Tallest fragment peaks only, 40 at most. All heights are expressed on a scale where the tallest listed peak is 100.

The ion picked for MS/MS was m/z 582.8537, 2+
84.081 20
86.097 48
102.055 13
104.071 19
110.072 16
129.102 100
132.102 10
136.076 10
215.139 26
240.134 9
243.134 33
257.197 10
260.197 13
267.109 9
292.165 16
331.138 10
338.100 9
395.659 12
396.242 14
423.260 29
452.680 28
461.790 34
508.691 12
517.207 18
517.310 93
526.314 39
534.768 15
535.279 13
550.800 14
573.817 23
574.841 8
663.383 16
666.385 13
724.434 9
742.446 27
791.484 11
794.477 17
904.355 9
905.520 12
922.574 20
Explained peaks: 84.081 imm K-NH3, 86.097 imm L/I, 102.055 imm E, 132.102 y1, 136.076 imm Y, 215.139 a2, 243.134 b2, 257.197 int. KK, 260.197 y2, 292.165 int. YK, 423.260 y3, 461.790 y7²⁺, 517.310 b8²⁺, 526.314 y8²⁺, 666.385 y5, 724.434 b6-H2O, 742.446 b6, 794.477 y6, 922.574 y7
Peptide call: LEKKKDYKL
Conf.: 99%
Next best: none
Mods: none; Chemical formula: C54H93N13O15; Calculated mass: 1163.6914 Da; Error: +1.2 ppm; Bonds covered: 7 of 8; From protein: Probable U3 small nucleolar RNA-associated protein 11 (UTP11, Q9Y3A2); Position in protein: 31-39; Species: Homo sapiens

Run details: Taxonomy: Homo sapiens. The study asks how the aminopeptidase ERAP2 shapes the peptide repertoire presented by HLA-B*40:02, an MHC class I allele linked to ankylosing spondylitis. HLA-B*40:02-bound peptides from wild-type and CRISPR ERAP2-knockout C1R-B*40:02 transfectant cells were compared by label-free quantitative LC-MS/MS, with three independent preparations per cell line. Note that the peptides were measured with no protease digestion. Fragmentation by HCD; spectra measured on Q Exactive.